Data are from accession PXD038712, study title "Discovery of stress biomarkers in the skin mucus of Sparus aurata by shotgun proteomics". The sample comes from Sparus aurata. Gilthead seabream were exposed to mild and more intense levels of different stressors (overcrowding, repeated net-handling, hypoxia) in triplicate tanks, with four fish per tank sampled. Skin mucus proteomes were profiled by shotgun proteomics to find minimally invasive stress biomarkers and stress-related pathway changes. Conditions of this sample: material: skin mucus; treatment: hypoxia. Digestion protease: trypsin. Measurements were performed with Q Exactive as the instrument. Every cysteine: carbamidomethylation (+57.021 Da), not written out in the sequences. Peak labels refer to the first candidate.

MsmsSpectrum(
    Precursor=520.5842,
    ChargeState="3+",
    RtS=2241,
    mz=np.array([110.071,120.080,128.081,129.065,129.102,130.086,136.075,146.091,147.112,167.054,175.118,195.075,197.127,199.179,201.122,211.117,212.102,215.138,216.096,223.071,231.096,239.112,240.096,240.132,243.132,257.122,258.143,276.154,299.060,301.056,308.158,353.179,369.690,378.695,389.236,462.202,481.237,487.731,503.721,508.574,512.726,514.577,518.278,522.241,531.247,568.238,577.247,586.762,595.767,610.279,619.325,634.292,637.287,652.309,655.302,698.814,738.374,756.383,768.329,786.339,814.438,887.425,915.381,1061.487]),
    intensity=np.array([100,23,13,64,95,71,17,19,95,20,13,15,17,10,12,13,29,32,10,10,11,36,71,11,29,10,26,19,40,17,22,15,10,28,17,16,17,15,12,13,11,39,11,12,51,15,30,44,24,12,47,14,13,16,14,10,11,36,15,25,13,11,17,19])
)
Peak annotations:
y1+: 147.11
y2+: 276.15
y3+: 389.24
y4+: 518.28
y5+: 619.33
y6+: 756.38
y6++: 378.70
y7+: 887.43
y8++: 487.73
y9+: 1061.49
y9++: 531.25
y10++: 595.77
y11++: 652.31
b2+: 257.12
y1-H2O+: 129.10
y1-NH3+: 130.09
y2-H2O+: 258.14
y6-H2O+: 738.37
y6-H2O++: 369.69
y9-H2O++: 522.24
y10-H2O++: 586.76
b2-H2O+: 239.11
b2-NH3+: 240.10
b3-NH3+: 353.18
b4-H2O+: 481.24
b6-H2O+: 655.30
b7-H2O+: 786.34
b8-H2O++: 462.20
b9-H2O++: 512.73
b10-H2O++: 577.25
prec-H2O+++: 514.58
internal LE-CO: 215.14
internal TE: 231.10
internal LE: 243.13
imm. H: 110.07
Candidates, best first:
1. QQLESSMHTELEK - high
Modifications: none
Calculated mass: 1558.7297 Da
Intensity explained: 69%
Backbone bonds with an ion: 11 of 12
Source protein: UTP--glucose-1-phosphate uridylyltransferase (UGP2, A0A671TYX6)
Residues: 40-52
Taxon: Sparus aurata
Neutral mass: 1558.731 Da